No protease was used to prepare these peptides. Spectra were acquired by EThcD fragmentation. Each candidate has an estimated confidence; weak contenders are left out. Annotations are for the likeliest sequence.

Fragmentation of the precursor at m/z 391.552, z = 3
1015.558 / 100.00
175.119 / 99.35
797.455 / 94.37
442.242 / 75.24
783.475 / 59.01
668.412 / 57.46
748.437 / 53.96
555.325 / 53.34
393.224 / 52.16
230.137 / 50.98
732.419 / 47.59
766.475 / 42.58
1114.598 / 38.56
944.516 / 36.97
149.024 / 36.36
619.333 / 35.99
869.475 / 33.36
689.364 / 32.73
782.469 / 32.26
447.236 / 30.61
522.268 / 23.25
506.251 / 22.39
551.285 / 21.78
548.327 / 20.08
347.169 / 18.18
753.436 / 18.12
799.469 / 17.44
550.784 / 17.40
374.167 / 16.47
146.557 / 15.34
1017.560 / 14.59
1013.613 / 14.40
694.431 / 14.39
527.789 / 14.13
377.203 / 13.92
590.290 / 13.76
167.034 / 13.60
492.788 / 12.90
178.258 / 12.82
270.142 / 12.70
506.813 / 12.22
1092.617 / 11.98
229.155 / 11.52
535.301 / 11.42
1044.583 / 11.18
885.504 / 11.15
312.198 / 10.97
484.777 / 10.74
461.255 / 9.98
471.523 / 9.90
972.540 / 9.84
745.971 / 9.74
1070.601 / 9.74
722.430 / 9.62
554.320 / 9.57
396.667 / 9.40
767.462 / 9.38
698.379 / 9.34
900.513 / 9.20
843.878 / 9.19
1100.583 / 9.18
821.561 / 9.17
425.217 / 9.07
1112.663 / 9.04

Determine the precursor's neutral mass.
1171.634 Da, which is the difference m/z − 1.00728 multiplied by 3.

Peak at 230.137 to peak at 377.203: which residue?
The residue matching the gap of 147.066 is phenylalanine (F), residue mass 147.068.

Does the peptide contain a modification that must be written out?
No modifications to list.

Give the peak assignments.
[(175.119, "y1"), (230.137, "z2"), (270.142, "b3-H2O"), (377.203, "z3"), (393.224, "y3"), (425.217, "b4"), (442.242, "c4"), (484.777, "z8++"), (492.788, "y8++"), (506.251, "z4"), (522.268, "y4"), (535.301, "z9++"), (554.320, "c5-H"), (555.325, "c5"), (619.333, "z5"), (668.412, "c6"), (732.419, "z6"), (748.437, "y6"), (797.455, "c7"), (869.475, "z7"), (885.504, "y7"), (944.516, "c8"), (1015.558, "c9"), (1070.601, "z9+H")]

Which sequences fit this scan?
STVHLIEFAR
Posterior probability: 99%